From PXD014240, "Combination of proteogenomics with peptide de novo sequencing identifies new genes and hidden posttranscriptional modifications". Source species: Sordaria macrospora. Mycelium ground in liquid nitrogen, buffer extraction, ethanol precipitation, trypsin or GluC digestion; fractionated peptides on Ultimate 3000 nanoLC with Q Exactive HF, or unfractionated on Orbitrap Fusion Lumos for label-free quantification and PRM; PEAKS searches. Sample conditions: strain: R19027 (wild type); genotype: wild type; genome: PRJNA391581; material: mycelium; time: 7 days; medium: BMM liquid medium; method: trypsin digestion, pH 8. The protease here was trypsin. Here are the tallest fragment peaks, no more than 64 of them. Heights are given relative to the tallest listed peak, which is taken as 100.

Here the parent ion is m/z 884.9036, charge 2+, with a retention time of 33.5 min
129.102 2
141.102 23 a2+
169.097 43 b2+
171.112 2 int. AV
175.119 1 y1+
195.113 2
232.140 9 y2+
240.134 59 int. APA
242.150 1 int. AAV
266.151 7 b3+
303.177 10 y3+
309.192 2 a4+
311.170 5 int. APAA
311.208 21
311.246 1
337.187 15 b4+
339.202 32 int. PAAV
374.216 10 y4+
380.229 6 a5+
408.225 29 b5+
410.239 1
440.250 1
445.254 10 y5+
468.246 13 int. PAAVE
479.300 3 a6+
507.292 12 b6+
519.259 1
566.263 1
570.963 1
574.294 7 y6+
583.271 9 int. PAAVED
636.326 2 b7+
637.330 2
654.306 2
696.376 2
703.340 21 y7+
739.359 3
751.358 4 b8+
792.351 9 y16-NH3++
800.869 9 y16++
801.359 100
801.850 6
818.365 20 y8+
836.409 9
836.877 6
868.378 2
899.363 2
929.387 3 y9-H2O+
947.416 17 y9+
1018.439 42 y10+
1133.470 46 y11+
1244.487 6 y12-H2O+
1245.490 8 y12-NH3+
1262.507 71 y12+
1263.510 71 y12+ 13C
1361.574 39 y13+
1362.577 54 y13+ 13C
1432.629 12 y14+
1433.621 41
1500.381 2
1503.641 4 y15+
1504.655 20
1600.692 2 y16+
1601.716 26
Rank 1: PAPAAVEDAEDEEAAAGR (very high)
Formula: C72H113N21O31
Precursor mass error: +0.9 ppm
Explained intensity: 75%
Backbone bonds with an ion: 16 of 17
Species: Sordaria macrospora